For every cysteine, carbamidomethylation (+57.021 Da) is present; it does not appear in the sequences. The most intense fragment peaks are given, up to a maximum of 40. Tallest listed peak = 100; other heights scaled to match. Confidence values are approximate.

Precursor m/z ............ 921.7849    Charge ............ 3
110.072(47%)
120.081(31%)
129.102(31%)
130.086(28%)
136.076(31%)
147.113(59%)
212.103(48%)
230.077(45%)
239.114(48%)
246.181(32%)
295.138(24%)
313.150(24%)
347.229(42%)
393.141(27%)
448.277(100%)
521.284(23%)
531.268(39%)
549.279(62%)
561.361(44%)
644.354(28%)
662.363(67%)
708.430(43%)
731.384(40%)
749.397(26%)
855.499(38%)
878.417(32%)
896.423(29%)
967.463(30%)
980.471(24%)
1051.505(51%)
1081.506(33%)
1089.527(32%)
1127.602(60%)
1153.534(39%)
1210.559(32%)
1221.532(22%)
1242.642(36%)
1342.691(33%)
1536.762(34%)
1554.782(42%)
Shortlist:
  HTGPGVLSM[Oxidation]ANAGPNTN[Deamidated]GSQFFITTVK (prob. 65%)
  HTGPGVLSM[Oxidation]AN[Deamidated]AGPNTNGSQFFITTVK (prob. 15%)
  HTGPGVLSM[Oxidation]ANAGPN[Deamidated]TNGSQFFITTVK (prob. 10%)
Positional isomers that this scan does not fully resolve.
Measured neutral mass: 2762.333 Da
Fragment matches (best match): 110.072 -> imm H, 120.081 -> imm F, 129.102 -> y(1)-H2O, 130.086 -> y(1)-NH3, 147.113 -> y(1), 212.103 -> PN internal, 239.114 -> b(2), 246.181 -> y(2), 295.138 -> PNT-H2O internal, 313.150 -> PNT internal, 347.229 -> y(3), 448.277 -> y(4), 521.284 -> a(6), 531.268 -> b(6)-H2O, 549.279 -> b(6), 561.361 -> y(5), 644.354 -> b(7)-H2O, 662.363 -> b(7), 708.430 -> y(6), 731.384 -> b(8)-H2O, 749.397 -> b(8), 855.499 -> y(7), 878.417 -> b(9)-H2O, 896.423 -> b(9), 967.463 -> b(10), 1051.505 -> y(20)^2, 1081.506 -> b(11), 1127.602 -> y(10), 1242.642 -> y(11), 1536.762 -> y(14)-H2O, 1554.782 -> y(14)

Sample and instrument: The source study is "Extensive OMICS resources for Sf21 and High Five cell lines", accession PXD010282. The study's record names Spodoptera frugiperda and Trichoplusia ni. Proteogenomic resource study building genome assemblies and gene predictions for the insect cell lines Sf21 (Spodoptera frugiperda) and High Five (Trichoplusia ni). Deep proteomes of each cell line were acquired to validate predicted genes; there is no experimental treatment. Sample details: strain: Sf21; material: cells; extract: tryptic peptides, high pH reversed-phase prefractionated; method: MaxQuant Andromeda peak list, HCD FTMS. The protein sample was treated with trypsin for digestion. Processing: isotope clusters collapsed and converted to charge 1; other peaks left as measured.